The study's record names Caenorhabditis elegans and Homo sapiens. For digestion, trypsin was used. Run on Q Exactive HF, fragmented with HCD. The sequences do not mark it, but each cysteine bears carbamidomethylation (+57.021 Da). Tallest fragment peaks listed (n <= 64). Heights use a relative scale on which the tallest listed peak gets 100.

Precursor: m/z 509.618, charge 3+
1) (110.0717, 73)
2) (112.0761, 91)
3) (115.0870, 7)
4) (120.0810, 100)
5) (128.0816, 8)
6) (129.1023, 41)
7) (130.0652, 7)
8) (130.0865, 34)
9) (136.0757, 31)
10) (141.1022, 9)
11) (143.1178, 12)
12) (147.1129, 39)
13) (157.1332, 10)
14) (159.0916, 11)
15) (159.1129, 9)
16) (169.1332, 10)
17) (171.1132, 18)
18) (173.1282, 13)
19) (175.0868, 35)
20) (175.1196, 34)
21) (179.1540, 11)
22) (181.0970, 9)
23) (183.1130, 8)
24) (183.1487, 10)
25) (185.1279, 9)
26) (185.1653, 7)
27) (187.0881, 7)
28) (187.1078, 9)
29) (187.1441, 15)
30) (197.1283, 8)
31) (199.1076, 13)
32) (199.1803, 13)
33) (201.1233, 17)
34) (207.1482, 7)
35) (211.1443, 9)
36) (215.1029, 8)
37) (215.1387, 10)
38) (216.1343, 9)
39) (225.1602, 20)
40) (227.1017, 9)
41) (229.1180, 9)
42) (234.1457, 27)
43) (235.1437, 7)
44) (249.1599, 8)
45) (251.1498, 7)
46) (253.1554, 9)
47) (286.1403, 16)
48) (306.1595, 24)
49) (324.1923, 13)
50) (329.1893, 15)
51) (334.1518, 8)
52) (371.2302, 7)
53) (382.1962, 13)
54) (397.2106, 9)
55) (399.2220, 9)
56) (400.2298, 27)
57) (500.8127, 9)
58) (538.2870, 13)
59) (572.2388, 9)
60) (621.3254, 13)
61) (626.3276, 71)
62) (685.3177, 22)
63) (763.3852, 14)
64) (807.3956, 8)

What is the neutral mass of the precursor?
Take the m/z, subtract 1.00728, multiply what remains by 3, and you get 1525.832 Da.

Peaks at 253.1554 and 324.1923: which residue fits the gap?
The separation is 71.0369, consistent with alanine (A) at residue mass 71.0371.

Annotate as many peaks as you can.
175.1196: y(1) | 400.2298: y(3) | 626.3276: y(5) | 763.3852: y(6) | 382.1962: y(6)^2 | 253.1554: b(2) | 324.1923: b(3) | 538.2870: b(5) | 235.1437: b(2)-18 | 112.0761: a(1) | 225.1602: a(2) | 286.1403: AVD internal | 399.2220: LAVD internal | 110.0717: Imm-H

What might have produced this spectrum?
[Acetyl]-PLAVDLLHPEPQR
Confidence: 99%

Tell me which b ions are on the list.
b2, b3 and b5.

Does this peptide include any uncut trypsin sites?
None.